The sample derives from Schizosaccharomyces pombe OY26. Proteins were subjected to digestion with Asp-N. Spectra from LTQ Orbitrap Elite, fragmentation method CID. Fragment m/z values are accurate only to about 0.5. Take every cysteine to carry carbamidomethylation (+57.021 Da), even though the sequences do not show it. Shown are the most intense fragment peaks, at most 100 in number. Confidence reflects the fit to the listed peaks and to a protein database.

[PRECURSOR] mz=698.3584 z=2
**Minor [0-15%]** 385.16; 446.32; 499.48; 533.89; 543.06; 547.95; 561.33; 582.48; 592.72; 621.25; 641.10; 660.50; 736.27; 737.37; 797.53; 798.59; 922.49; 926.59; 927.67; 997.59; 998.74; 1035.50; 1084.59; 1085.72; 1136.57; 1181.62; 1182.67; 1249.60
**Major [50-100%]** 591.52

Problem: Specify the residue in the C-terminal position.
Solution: Lysine, written K.

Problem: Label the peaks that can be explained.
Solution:
446.32,y4
561.33,y5
660.50,y6
797.53,y7
926.59,y8
997.59,y9
543.06,y10++
1181.62,y11
591.52,y11++
641.10,y12++
736.27,b7
1136.57,b11
1249.60,b12
533.89,y10-H2O++
582.48,y11-H2O++
737.37,b7 13C
798.59,y7 13C
998.74,y9 13C
1182.67,y11 13C

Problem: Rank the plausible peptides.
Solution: DVPSAEHVDSVLK
Probability: 0.99

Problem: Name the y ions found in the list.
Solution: y4, y5, y6, y7, y8, y9, y10, y11 and y12.

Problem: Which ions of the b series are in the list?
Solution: b7, b11 and b12.

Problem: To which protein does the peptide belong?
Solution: Zuotin (zuo1, Q9Y7I8), residues 371 to 383.

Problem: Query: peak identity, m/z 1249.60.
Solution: That peak, m/z 1249.60, is b12: the first 12 residues (DVPSAEHVDSVL), charge 1+.